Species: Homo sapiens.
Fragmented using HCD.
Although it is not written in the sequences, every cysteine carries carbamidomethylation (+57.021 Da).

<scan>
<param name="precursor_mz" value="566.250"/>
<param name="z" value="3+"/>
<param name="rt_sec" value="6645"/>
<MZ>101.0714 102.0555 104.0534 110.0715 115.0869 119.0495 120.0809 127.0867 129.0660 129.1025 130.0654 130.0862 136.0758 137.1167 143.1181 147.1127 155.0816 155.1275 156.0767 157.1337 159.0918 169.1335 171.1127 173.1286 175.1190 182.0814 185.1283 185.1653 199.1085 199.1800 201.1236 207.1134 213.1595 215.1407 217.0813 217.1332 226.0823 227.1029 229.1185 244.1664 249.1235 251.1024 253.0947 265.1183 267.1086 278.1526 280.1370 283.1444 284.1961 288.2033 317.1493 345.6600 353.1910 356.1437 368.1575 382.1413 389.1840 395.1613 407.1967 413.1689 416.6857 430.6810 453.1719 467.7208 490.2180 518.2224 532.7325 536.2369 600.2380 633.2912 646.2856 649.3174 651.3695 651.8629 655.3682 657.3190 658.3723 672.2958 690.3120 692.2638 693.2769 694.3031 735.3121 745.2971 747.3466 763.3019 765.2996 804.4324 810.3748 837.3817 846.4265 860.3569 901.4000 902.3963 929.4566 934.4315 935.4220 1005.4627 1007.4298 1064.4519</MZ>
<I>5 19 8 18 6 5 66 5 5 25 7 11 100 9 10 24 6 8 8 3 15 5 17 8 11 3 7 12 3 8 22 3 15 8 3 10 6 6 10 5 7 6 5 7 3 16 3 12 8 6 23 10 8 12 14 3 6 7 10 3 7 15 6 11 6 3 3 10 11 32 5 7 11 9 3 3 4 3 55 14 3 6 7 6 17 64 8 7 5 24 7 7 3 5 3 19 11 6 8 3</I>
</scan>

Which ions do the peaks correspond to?
147.1127 (y1 +K), 278.1526 (y2 +M), 407.1967 (y3 +E), 536.2369 (y4 +E), 633.2912 (y5 +P), 317.1493 (y5 2+), 690.3120 (y6 +G), 345.6600 (y6 2+), 837.3817 (y7 +F), 934.4315 (y8 +P), 467.7208 (y8 2+), 1005.4627 (y9 +A), 692.2638 (b5), 763.3019 (b6 +A), 860.3569 (b7 +P), 430.6810 (b7 2+), 1007.4298 (b8 +F), 1064.4519 (b9 +G), 532.7325 (b9 2+), 129.1025 (y1-H2O), 130.0862 (y1-NH3), 389.1840 (y3-H2O), 518.2224 (y4-H2O), 672.2958 (y6-H2O), 745.2971 (b6-H2O), 283.1444 (a2), 735.3121 (a6), 127.0867 (GP-CO internal), 155.0816 (GP internal), 199.1085 (PE-CO internal), 227.1029 (PE internal), 253.0947 (DH internal), 267.1086 (HE internal), 356.1437 (PEE internal), 413.1689 (GPEE internal), 453.1719 (DHEA internal), 102.0555 (E immonium), 104.0534 (M immonium), 110.0715 (H immonium), 120.0809 (F immonium), 136.0758 (Y immonium)

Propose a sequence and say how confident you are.
YFDHEAPFGPEEMK (99%)